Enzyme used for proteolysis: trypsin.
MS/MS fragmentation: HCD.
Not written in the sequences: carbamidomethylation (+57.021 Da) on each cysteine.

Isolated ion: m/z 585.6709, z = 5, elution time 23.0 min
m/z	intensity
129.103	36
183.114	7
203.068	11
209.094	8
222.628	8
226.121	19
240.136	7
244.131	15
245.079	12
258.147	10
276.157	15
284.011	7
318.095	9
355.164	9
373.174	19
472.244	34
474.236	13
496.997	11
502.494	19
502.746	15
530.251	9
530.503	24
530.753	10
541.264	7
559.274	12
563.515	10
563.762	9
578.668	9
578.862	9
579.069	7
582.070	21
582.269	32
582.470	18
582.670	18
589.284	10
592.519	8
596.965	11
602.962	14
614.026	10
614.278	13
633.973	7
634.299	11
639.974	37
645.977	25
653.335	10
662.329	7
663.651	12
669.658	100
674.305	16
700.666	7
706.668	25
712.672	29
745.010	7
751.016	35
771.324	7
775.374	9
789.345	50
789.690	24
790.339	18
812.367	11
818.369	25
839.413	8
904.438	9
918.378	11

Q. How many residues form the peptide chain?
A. Length: 24 residues.

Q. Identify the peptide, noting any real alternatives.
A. DKEVSDDEAEEKEDKEEEKEKEEK - near certain

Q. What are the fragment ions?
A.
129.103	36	y1-18
183.114	7	unassigned
203.068	11	internal SD
209.094	8	unassigned
222.628	8	unassigned
226.121	19	b2-18
240.136	7	unassigned
244.131	15	b2
245.079	12	internal DE
258.147	10	y2-18
276.157	15	y2
284.011	7	unassigned
318.095	9	internal SDD
355.164	9	b3-18
373.174	19	b3
472.244	34	b4
474.236	13	y11^3+
496.997	11	unassigned
502.494	19	unassigned
502.746	15	unassigned
530.251	9	unassigned
530.503	24	unassigned
530.753	10	unassigned
541.264	7	b5-18
559.274	12	b5
563.515	10	unassigned
563.762	9	unassigned
578.668	9	unassigned
578.862	9	unassigned
579.069	7	unassigned
582.070	21	precursor-18^5+
582.269	32	precursor-17^5+
582.470	18	precursor-17^5+ M+1
582.670	18	precursor-17^5+ M+2
589.284	10	y9^2+
592.519	8	unassigned
596.965	11	unassigned
602.962	14	y14^3+
614.026	10	unassigned
614.278	13	unassigned
633.973	7	unassigned
634.299	11	unassigned
639.974	37	unassigned
645.977	25	y15^3+
653.335	10	y10^2+
662.329	7	unassigned
663.651	12	unassigned
669.658	100	y16^3+
674.305	16	b6
700.666	7	unassigned
706.668	25	unassigned
712.672	29	y17^3+
745.010	7	unassigned
751.016	35	y18^3+
771.324	7	b7-18
775.374	9	y12^2+
789.345	50	y19^3+
789.690	24	unassigned
790.339	18	unassigned
812.367	11	unassigned
818.369	25	y20^3+
839.413	8	y13^2+
904.438	9	unassigned
918.378	11	b8

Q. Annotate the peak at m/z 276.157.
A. m/z 276.157 = y2; the last 2 residues (EK), charge 1+.

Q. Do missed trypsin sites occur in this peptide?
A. The peptide has 5, after K2, K12, K15, K19 and K21.